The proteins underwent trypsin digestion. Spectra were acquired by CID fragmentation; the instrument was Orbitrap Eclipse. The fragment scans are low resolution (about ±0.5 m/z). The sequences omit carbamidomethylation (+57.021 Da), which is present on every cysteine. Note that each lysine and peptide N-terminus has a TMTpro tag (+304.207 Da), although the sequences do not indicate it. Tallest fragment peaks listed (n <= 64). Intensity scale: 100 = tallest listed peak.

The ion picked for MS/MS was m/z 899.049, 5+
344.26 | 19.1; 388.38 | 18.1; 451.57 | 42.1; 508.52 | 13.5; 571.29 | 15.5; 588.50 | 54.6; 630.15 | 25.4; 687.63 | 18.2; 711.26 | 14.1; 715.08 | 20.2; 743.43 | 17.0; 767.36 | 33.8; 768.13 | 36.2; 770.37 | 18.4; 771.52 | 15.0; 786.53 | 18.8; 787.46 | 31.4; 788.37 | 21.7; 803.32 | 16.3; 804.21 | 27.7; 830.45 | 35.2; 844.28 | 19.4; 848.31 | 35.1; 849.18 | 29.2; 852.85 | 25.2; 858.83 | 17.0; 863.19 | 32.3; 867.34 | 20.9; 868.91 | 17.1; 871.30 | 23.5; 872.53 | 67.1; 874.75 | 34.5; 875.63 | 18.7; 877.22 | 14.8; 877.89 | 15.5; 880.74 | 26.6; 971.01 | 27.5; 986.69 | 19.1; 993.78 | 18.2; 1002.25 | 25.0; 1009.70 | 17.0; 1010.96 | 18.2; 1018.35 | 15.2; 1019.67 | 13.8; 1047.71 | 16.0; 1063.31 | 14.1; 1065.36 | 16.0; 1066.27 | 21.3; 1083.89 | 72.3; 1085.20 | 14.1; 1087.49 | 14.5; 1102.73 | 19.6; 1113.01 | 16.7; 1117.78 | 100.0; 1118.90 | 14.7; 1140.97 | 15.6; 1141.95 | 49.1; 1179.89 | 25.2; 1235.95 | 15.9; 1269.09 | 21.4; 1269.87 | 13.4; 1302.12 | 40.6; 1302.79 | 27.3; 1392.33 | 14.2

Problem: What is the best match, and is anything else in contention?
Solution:
  SESYSEDKCDMDSTNMDSNLKPEEVVHK 99%

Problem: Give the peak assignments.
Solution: 451.57 y1+; 588.50 y2+; 687.63 y3+; 786.53 y4+; 1141.95 y7+; 844.28 y9++; 1002.25 y12++; 1102.73 b7+; 768.13 b8++; 848.31 b9++; 1179.89 b15++; 1302.79 b17++; 1117.78 b21+++